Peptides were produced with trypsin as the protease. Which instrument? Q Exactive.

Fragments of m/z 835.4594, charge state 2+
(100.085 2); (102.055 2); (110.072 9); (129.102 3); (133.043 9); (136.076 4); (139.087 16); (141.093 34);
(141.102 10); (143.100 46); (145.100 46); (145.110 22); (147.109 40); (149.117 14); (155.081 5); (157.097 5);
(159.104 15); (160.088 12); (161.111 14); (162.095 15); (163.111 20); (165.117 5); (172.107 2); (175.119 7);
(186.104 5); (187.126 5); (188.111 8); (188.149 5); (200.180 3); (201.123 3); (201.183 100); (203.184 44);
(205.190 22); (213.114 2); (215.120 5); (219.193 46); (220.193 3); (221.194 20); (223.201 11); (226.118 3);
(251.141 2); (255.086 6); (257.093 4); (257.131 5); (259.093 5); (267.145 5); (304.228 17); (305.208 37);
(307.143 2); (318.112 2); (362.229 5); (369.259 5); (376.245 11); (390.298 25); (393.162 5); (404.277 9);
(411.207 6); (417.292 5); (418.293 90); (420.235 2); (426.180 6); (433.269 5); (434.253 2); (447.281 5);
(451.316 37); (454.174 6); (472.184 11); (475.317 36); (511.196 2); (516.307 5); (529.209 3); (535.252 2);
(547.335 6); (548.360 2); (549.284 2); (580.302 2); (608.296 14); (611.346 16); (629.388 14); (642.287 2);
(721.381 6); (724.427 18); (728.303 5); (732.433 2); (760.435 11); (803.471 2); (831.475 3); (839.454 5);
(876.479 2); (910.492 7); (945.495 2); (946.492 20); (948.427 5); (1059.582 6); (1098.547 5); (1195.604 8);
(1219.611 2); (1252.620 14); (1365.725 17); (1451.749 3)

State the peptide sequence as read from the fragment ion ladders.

The precursor, m/z 835.4594 with charge state 2+, has neutral mass 1668.904 Da.

The y ladder begins at 19.018 (water plus a proton) and is read from the C-terminus:
y1 451.316: +432.298 = K(+304.21)
y2 611.346: +160.030 = C(+57.02)
y3 724.427: +113.081 = L/I
y4 839.454: +115.027 = D
y5 910.492: +71.038 = A
y7 1098.547: +188.055 = a gap that fits G + M (order open)
y8 1195.604: +97.057 = P
y9 1252.620: +57.016 = G
From the last y ion up to MH+: 417.29 = L/I with the terminal +304.21

The b series is read from the N-terminus and starts from a proton (1.007):
b1 418.293: +417.286 = L/I with the terminal +304.21
b2 475.317: +57.024 = G
b4 629.388: +154.071 = a gap that fits G + P (order open)
b5 760.435: +131.047 = M
b6 831.475: +71.040 = A
b7 946.492: +115.017 = D
b8 1059.582: +113.090 = L/I
b9 1219.611: +160.029 = C(+57.02)
Between the last b ion and the whole peptide (MH+ - H2O): 432.29 = K(+304.21)

The complement of y 1098.547 lies 57.02 from b 629.388: G

The match is the peptide (+304.21)-LGPGMADIC(+57.02)K(+304.21). Its calculated mass is 1668.915 Da. These steps cannot tell L from I.

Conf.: very strong, 99%
Ions assigned: C(cam) immonium (133.04), int MAD (318.11), a1 (390.30), b1 (418.29), y1 (451.32), int PGMAD (472.18), b2 (475.32), y2 (611.35), b4 (629.39), y3 (724.43), a5 (732.43), b5 (760.44), a6 (803.47), b6 (831.48), y4 (839.45), y5 (910.49), b7 (946.49), b8 (1059.58), y7 (1098.55), y8 (1195.60), b9 (1219.61), y9 (1252.62)